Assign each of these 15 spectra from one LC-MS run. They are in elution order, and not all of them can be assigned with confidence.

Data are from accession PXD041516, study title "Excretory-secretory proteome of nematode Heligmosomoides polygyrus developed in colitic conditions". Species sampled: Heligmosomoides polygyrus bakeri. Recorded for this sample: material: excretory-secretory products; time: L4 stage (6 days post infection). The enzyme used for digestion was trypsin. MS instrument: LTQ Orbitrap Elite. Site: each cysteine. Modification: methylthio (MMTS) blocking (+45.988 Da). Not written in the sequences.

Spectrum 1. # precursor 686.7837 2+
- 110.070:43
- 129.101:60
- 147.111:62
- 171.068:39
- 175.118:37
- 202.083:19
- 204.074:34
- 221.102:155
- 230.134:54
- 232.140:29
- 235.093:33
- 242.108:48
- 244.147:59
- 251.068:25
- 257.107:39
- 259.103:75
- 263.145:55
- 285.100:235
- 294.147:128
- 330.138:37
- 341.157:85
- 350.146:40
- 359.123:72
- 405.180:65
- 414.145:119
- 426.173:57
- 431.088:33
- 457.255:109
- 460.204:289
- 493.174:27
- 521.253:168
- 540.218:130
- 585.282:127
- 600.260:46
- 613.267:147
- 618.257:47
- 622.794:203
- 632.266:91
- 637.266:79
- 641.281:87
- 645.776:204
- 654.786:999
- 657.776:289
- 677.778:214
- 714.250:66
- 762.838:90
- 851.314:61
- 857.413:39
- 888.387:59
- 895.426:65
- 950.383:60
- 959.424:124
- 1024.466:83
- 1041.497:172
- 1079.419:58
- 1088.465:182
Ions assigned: y1+ +K = 147.11 | y2+ +M(+15.99) = 294.15 | y7+ = 888.39 | y8+ +A = 959.42 | y9+ +E = 1088.47 | y10++ +H = 613.27 | b2+ +M(+15.99)H = 285.10 | b3+ +E = 414.15 | b6+ +AND = 714.25 | b7+ +H = 851.31 | b8+ +V = 950.38 | b9+ +E = 1079.42 | b9++ = 540.22 | y1-H2O+ = 129.10 | y3-H2O+ = 405.18 | y8-CH4SO+ = 895.43 | y9-CH4SO+ = 1024.47 | b2-CH4SO+ = 221.10 | b3-CH4SO+ = 350.15 | a2+ = 257.11 | precursor-CH4SO++ = 654.79 | precursor-H2O++ = 677.78 | imm H = 110.07
Peptide call: M(+15.99)HEANDHVEM(+15.99)K
Certainty: 0.99
Intensity explained: 53%
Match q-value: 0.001

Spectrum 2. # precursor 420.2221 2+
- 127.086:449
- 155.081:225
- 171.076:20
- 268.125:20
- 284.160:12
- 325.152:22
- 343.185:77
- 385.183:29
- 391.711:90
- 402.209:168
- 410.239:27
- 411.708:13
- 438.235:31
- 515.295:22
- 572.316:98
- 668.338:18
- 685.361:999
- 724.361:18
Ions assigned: nothing assigned
Peptide call: unidentified

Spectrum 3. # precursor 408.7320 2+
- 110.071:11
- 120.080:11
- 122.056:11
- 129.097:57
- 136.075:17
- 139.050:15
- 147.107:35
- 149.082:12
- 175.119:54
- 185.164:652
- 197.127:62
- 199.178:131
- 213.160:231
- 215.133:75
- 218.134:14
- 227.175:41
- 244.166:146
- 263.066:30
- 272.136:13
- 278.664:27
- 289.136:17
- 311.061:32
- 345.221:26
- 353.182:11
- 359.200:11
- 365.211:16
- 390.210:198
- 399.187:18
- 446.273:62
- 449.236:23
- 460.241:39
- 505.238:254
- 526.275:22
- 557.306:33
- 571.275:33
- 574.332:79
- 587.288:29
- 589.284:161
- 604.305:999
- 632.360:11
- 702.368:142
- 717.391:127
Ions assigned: y1+ +R = 175.12 | y3+ +TN = 390.21 | y4+ +D = 505.24 | y5+ +V = 604.31 | y6+ +I = 717.39 | y6++ = 359.20 | b2+ +VI = 213.16 | y2-NH3+ = 272.14 | a2+ = 185.16
Peptide call: VIVDTNR
Certainty: 0.90
Intensity explained: 64%
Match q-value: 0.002

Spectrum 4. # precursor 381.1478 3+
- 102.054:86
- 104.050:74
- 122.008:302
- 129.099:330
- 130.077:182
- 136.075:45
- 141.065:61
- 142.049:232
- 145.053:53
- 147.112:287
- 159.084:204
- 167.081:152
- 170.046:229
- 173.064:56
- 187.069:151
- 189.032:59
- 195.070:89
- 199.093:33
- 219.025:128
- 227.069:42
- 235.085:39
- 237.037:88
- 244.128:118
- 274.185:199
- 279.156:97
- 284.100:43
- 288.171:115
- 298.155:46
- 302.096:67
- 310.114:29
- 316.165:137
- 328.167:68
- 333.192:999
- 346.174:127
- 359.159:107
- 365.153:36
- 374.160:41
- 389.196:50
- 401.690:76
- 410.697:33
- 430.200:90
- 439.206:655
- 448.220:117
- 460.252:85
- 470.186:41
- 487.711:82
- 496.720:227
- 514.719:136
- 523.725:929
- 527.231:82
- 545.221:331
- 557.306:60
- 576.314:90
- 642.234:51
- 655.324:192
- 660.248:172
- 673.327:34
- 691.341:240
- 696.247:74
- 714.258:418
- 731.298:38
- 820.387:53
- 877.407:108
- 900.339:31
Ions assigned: nothing assigned
Peptide call: none found

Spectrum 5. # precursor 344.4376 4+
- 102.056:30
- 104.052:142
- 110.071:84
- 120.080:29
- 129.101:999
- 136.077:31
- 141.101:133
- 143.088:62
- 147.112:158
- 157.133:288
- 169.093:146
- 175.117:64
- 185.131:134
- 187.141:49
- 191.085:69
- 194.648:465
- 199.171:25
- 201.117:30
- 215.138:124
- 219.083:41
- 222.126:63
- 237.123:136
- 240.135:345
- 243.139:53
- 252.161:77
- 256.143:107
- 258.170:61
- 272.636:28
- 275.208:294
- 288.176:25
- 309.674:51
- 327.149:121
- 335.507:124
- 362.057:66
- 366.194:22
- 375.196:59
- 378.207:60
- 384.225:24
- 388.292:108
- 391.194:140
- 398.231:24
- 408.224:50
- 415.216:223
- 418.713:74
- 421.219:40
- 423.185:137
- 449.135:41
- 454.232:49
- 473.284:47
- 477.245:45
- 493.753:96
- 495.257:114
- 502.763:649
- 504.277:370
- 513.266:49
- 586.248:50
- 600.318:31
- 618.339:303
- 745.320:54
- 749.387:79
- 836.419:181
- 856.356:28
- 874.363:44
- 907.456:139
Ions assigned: y1+ +K = 147.11 | y2+ +K = 275.21 | y3+ +I = 388.29 | y3++ = 194.65 | y4++ +D = 252.16 | y5+ +D = 618.34 | y5++ = 309.67 | y6+ +M = 749.39 | y6++ = 375.20 | y7+ +S = 836.42 | y7++ = 418.71 | y8+ +A = 907.46 | y8++ = 454.23 | y9++ +P = 502.76 | y9+++ = 335.51 | y10+++ +K = 378.21 | y11+++ +E = 421.22 | y1-H2O+ = 129.10 | y6-H2O++ = 366.19 | y9-H2O++ = 493.75 | a2+ = 215.14 | internal KPAS = 384.23 | internal SMDD = 449.14 | imm E = 102.06 | imm M = 104.05
Peptide call: LEKPASMDDIKK
Certainty: 0.99
Intensity explained: 55%
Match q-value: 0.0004

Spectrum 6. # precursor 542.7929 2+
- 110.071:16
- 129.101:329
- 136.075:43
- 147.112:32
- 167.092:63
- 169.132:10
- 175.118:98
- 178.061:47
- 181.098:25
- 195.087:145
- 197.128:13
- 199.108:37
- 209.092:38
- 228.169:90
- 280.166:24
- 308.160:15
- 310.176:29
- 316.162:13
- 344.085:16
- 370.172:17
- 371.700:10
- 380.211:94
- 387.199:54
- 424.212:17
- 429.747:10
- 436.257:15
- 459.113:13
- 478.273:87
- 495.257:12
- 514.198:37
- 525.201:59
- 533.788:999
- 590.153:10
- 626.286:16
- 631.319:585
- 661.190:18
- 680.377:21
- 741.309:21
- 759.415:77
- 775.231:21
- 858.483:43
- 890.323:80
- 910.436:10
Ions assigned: y1+ +R = 175.12 | y3+ +PD = 387.20 | y5+ +PF = 631.32 | y5++ = 316.16 | y6+ +K = 759.42 | y6++ = 380.21 | y7+ +V = 858.48 | y7++ = 429.75 | y8++ +P = 478.27 | y3-NH3+ = 370.17 | y6-NH3++ = 371.70 | b2-H2O+ = 209.09 | b3-H2O+ = 308.16 | b4-H2O+ = 436.26 | b6-H2O+ = 680.38 | a2+ = 199.11 | precursor-H2O++ = 533.79 | internal PV-CO = 169.13 | internal PV = 197.13 | internal VK = 228.17
Peptide call: EPVKPFPDR
Certainty: 0.95
Intensity explained: 68%
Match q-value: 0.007

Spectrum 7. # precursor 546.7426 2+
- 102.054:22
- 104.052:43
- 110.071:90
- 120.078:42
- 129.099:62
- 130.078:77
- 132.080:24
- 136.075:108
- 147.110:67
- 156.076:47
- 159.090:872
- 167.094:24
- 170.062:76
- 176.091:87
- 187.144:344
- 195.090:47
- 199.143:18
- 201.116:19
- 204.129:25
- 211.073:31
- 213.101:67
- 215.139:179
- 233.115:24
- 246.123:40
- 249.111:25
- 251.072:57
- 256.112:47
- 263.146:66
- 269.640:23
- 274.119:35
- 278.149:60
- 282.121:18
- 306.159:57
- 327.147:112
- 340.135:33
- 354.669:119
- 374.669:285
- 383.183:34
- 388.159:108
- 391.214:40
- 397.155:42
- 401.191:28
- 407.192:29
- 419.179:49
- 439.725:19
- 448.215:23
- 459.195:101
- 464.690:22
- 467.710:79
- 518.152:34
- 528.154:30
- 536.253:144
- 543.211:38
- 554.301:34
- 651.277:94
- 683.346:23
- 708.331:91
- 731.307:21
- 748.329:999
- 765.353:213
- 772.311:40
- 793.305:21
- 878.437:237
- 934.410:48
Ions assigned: y2+ +MR = 306.16 | y4+ +TE = 536.25 | y5+ +D = 651.28 | y6+ +P = 748.33 | y6++ = 374.67 | y7+ +W = 934.41 | y7++ = 467.71 | y6-NH3+ = 731.31 | y7-NH3++ = 459.20 | b3-H2O+ = 327.15 | internal SW-CO = 246.12 | internal SW = 274.12 | imm E = 102.05 | imm M = 104.05 | imm W = 159.09
Peptide call: ASWPDTEMR
Certainty: 0.90
Intensity explained: 49%
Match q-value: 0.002

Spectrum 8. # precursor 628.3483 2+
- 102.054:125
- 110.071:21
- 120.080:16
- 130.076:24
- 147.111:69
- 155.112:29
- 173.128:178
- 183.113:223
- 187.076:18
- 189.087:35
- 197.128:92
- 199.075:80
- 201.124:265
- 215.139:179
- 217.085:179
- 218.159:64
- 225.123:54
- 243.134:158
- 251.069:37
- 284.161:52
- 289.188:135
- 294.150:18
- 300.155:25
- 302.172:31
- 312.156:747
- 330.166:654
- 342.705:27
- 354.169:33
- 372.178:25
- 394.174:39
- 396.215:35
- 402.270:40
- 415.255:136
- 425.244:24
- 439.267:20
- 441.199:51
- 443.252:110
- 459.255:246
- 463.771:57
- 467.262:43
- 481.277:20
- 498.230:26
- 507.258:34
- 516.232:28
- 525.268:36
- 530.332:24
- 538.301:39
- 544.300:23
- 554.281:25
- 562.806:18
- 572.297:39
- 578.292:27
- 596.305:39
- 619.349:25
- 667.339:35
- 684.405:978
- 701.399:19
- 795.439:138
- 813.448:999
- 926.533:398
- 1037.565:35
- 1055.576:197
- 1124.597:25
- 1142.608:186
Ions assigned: nothing assigned
Peptide call: unknown

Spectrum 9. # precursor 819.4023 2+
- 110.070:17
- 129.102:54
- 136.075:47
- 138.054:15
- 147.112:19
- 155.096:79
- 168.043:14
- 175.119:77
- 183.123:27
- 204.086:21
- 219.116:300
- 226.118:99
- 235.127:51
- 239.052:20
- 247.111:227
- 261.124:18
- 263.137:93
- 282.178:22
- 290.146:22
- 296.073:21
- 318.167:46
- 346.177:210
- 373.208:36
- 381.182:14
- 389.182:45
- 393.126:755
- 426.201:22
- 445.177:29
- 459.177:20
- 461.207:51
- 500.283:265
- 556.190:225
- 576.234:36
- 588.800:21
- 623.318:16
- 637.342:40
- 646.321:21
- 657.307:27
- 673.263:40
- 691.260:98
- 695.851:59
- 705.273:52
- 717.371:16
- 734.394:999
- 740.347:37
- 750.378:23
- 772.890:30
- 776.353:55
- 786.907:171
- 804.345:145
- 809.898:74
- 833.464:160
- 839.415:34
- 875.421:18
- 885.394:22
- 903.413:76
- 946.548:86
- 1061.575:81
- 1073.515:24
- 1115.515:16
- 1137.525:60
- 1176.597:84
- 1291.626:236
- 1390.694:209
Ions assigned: y1+ +R = 175.12 | y5+ = 637.34 | y6+ +P = 734.39 | y7+ +V = 833.46 | y8+ +I = 946.55 | y9+ +D = 1061.58 | y10+ +D = 1176.60 | y10++ = 588.80 | b2+ +FA = 219.12 | y6-NH3+ = 717.37
Peptide call: FAGWDDIVPVDFTR
Certainty: 0.98
Intensity explained: 31%
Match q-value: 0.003

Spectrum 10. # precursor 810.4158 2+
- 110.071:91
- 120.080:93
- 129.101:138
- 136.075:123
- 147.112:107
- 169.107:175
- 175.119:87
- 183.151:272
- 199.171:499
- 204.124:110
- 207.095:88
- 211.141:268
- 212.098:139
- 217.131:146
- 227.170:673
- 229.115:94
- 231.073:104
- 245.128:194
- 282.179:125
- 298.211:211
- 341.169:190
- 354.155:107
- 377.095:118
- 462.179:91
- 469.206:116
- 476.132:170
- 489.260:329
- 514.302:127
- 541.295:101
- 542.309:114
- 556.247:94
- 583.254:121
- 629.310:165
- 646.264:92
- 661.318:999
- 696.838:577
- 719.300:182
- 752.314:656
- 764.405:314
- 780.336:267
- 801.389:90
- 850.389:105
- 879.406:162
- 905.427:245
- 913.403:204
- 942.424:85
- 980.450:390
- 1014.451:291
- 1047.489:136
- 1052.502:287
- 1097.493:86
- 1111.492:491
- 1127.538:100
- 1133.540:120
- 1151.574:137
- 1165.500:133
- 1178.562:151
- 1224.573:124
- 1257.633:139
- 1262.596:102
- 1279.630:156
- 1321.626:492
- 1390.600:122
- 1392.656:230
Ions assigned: nothing assigned
Peptide call: no confident match

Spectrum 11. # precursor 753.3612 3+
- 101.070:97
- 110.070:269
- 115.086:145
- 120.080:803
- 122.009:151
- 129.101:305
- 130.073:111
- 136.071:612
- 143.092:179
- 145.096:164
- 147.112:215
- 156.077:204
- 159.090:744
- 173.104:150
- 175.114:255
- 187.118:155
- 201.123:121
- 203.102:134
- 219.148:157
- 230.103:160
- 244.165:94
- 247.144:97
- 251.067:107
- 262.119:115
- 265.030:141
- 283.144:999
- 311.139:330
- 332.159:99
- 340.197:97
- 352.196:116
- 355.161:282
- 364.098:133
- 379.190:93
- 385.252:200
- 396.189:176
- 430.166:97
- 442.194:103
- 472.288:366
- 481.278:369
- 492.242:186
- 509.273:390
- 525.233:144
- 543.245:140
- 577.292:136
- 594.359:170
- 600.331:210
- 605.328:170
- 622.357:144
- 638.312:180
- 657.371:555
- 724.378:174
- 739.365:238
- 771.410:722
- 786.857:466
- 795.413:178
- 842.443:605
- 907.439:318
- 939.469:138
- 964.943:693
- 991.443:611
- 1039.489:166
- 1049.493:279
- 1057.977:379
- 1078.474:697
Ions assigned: nothing assigned
Peptide call: no peptide assigned

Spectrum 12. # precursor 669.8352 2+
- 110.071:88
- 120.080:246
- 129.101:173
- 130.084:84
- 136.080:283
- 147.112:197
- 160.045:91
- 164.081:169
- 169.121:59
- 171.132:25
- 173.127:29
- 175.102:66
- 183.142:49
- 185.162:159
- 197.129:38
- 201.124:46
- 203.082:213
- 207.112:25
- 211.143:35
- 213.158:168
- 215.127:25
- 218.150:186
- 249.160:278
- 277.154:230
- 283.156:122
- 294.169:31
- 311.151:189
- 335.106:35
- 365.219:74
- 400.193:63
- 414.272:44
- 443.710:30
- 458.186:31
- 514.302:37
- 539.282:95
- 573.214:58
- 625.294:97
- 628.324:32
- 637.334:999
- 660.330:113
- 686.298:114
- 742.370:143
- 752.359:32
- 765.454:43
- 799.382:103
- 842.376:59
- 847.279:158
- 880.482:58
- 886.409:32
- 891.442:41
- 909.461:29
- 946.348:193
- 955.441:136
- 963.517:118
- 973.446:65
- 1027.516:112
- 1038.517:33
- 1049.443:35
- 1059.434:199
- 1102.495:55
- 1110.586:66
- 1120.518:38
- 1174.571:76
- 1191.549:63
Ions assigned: nothing assigned
Peptide call: none found

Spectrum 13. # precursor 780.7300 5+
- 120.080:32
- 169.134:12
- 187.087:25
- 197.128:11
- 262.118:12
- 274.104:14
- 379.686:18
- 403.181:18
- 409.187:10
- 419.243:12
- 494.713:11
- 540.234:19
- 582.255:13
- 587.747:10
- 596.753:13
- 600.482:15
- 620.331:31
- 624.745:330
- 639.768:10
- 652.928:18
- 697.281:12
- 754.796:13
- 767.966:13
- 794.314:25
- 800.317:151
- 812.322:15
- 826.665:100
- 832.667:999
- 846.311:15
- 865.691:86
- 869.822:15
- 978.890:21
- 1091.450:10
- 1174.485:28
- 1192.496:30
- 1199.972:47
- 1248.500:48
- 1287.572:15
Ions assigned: y3+ +LMR = 419.24 | y6++ +SHD = 379.69 | y8++ +DD = 494.71 | y14++ = 846.31 | y16++ +HK = 978.89 | y16+++ = 652.93 | y19+++ +TED = 767.97 | y20++ +P = 1199.97 | y20+++ = 800.32 | y21++ +P = 1248.50 | y21+++ = 832.67 | y22+++ +V = 865.69 | b3+ +ADS = 274.10 | b9+ = 1091.45 | b10+ +T = 1192.50 | b7-NH3+ = 812.32 | b10-H2O+ = 1174.49 | b11-H2O+ = 1287.57 | internal VP-CO = 169.13 | internal VP = 197.13 | internal FN = 262.12 | internal FFN = 409.19 | internal PPTED = 540.23 | imm F = 120.08
Peptide call: ADSFFNFFDTIVPPTEDHKNEDDDDDDSHDLMR
Certainty: 0.90
Intensity explained: 72%
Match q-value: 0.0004

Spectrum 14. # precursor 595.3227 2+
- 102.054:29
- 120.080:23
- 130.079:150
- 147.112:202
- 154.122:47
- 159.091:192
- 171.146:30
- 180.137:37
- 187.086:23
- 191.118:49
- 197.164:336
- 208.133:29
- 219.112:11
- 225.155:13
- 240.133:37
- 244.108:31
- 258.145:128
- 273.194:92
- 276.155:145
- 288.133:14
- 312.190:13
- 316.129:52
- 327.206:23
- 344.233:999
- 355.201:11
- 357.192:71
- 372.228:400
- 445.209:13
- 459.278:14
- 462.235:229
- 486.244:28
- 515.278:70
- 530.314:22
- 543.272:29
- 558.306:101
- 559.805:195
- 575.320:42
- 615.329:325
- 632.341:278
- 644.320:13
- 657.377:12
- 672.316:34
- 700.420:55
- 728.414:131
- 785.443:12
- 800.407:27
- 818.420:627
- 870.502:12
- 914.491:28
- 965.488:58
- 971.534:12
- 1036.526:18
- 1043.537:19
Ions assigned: nothing assigned
Peptide call: no peptide assigned

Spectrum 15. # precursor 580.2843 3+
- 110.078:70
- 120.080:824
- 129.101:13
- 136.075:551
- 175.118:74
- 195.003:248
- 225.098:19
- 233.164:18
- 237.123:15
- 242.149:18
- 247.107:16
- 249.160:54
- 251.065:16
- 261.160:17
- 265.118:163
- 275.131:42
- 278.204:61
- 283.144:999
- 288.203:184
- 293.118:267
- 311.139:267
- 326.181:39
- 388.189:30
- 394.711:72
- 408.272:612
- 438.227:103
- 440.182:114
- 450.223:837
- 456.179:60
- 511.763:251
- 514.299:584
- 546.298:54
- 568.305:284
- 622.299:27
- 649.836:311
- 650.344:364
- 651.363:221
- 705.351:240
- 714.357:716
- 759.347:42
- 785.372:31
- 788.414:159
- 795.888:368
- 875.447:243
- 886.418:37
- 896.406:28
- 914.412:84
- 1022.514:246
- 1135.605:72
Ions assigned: nothing assigned
Peptide call: unidentified
A peptide near this m/z would explain some peaks: FYEYLFSHHPELR [z=3] - y1+ = 175.12 | y2+ = 288.20 | b2+ = 311.14 | b3+ = 440.18 | y4+ = 514.30 | y6+ = 788.41 | y7+ = 875.45 | y8+ = 1022.51 | y9+ = 1135.61